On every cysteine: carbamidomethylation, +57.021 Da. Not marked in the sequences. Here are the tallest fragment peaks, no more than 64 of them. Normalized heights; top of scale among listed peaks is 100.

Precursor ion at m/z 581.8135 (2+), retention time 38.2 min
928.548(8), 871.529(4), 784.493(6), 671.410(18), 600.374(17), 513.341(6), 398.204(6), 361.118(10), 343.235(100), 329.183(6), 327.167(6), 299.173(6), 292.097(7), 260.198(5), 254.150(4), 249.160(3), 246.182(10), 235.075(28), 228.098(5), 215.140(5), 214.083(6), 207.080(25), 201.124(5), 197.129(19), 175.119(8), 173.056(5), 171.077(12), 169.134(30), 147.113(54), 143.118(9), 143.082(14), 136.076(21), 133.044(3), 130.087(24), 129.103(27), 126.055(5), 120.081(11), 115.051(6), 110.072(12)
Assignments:
129.103: y(1)-H2O
130.087: y(1)-NH3
147.113: y(1)
169.134: internal PV-CO
171.077: b(2)-CH4SO
197.129: internal PV
201.124: internal SL
207.080: a(2)
228.098: b(3)-CH4SO
235.075: b(2)
246.182: y(2)
292.097: b(3)
329.183: internal GSLA
343.235: y(3)
361.118: b(4)-H2O
513.341: y(5)
600.374: y(6)
671.410: y(7)
784.493: y(8)
871.529: y(9)
928.548: y(10)
Match: M(ox)SGSLASGIPVK
Assignment confidence: 99%
Formula: C49H87N13O17S; Calculated monoisotopic mass: 1161.6064 Da; Precursor mass error: +5.2 ppm; Matched intensity: 76%; Bond coverage: 9 of 11; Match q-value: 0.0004; From protein: C4a anaphylatoxin (LOC100059239, A0A9L0R7H5); Location: 393-404; Taxon: Equus caballus

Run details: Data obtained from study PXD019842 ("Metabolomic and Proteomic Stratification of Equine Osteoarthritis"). Sample source (organism): Equus caballus. Synovial fluid treated with hyaluronidase and filtered; native or ProteoMiner-depleted; trypsin (plus Lys-C for depleted) digestion; nanoLC Q Exactive, 60, 90 or 120 min gradients. Sample details: material: synovial fluid; extract: ProteoMiner depleted. The enzyme used for digestion was trypsin. Data acquired on Q Exactive.